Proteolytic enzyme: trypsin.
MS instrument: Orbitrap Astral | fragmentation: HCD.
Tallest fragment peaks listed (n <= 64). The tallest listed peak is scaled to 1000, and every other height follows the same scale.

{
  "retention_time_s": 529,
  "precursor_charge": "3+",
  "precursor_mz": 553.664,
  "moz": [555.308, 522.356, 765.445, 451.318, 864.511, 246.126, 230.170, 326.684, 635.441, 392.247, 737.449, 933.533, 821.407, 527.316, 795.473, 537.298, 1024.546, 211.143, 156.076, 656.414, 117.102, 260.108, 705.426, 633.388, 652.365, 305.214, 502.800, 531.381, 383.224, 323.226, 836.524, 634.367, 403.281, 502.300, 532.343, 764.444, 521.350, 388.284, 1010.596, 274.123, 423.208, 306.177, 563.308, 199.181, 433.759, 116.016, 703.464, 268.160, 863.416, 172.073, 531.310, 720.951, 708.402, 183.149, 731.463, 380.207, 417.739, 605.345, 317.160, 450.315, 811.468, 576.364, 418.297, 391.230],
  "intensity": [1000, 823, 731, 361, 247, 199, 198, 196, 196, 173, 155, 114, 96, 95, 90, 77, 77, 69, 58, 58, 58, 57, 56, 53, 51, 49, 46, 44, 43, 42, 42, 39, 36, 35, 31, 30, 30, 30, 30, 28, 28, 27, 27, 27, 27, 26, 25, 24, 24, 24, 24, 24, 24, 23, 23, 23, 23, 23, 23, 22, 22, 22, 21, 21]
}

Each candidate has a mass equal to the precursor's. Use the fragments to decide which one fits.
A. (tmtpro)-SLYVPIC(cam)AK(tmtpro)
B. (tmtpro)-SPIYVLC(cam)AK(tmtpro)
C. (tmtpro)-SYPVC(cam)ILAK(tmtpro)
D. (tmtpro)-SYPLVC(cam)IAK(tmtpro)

Chosen: D ((tmtpro)-SYPLVC(cam)IAK(tmtpro)). A count of matched b and y ions gives 6 for A, 7 for B, 8 for C and 11 for D.

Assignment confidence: near certain
Assignments: 555.308 -> b2; 522.356 -> y2; 765.445 -> b4; 451.318 -> y1; 864.511 -> b5; 246.126 -> internal C(cam)I-CO; 635.441 -> y3; 392.247 -> b1; 737.449 -> a4; 527.316 -> a2; 795.473 -> y4; 537.298 -> b2-H2O; 1024.546 -> b6; 211.143 -> internal PL; 260.108 -> internal VC(cam); 652.365 -> b3; 305.214 -> cleaved tag; 836.524 -> a5; 634.367 -> y8++; 274.123 -> internal C(cam)I; 183.149 -> internal PL-CO